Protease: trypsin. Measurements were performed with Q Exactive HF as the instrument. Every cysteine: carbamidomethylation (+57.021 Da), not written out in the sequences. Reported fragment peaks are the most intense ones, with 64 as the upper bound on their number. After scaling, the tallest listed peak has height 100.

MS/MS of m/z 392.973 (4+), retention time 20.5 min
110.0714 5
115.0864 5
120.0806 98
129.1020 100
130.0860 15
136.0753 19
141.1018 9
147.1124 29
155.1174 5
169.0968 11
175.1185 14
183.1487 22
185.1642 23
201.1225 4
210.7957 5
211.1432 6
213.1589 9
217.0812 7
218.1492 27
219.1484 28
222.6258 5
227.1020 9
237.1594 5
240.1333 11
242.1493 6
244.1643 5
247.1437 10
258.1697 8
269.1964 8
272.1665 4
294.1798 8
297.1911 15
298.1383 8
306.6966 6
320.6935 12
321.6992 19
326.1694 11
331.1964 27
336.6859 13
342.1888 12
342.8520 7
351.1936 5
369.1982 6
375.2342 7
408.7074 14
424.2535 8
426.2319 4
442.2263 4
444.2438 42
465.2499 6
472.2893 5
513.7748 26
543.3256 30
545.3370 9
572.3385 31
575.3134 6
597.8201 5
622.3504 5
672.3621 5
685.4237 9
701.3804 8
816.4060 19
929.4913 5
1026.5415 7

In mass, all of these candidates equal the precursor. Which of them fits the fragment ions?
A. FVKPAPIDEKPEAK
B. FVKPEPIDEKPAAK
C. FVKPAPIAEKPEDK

Select A (FVKPAPIDEKPEAK). Matched b and y ions by option: 21 for A, 6 for B and 15 for C.

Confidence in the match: 0.99
Marked peaks: 120.0806: immonium F; 129.1020: y1-H2O; 130.0860: y1-NH3; 141.1018: internal PA-CO; 147.1124: y1; 169.0968: internal PA; 183.1487: internal PI-CO; 201.1225: y2-NH3; 211.1432: internal PI; 218.1492: y2; 219.1484: a2; 222.6258: y4(2+); 227.1020: internal PE; 247.1437: b2; 272.1665: b5(2+); 297.1911: internal KPA; 298.1383: internal PEA; 320.6935: b6(2+); 326.1694: internal PID; 342.1888: y6-H2O(2+); 342.8520: y9(3+); 351.1936: y6(2+); 375.2342: b3; 408.7074: y7(2+); 426.2319: y4-H2O; 444.2438: y4; 465.2499: y8(2+); 472.2893: b4; 513.7748: y9(2+); 543.3256: b5; 572.3385: y5; 597.8201: y11(2+); 701.3804: y6; 816.4060: y7; 929.4913: y8; 1026.5415: y9